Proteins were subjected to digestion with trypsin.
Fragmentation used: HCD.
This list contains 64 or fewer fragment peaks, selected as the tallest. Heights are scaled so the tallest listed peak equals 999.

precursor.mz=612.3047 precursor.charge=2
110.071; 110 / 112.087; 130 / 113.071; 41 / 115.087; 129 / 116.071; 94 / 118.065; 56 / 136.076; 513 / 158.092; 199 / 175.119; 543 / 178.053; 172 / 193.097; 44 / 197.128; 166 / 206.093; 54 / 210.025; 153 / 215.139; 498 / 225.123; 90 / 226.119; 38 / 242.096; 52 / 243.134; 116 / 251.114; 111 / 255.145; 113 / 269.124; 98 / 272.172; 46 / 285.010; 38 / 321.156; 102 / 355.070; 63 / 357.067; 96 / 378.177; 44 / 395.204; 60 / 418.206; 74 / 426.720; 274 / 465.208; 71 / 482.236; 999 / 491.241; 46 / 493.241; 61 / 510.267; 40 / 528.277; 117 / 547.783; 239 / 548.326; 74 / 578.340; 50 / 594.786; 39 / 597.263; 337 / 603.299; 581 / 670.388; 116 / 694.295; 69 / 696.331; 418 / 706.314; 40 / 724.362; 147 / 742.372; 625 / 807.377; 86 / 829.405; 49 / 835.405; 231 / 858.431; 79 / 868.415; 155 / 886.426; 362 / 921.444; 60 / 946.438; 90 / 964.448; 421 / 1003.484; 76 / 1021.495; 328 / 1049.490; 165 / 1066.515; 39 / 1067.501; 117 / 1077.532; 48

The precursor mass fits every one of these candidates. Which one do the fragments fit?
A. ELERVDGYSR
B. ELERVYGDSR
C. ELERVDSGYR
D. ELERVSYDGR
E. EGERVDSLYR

C - ELERVDSGYR.

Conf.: almost certain
Matched peaks: 175.119 y1; 395.204 y3; 482.236 y4; 597.263 y5; 696.331 y6; 426.720 y7²⁺; 491.241 y8²⁺; 547.783 y9²⁺; 243.134 b2; 528.277 b4; 742.372 b6; 829.405 b7; 886.426 b8; 1049.490 b9; 158.092 y1-NH3; 321.156 y2-NH3; 378.177 y3-NH3; 465.208 y4-NH3; 835.405 y7-NH3; 418.206 y7-NH3²⁺; 964.448 y8-NH3; 1077.532 y9-NH3; 225.123 b2-H2O; 510.267 b4-H2O; 724.362 b6-H2O; 868.415 b8-H2O; 215.139 a2; 858.431 a8; 1021.495 a9; 603.299 precursor-H2O²⁺; 112.087 Imm-R-NH3; 136.076 Imm-Y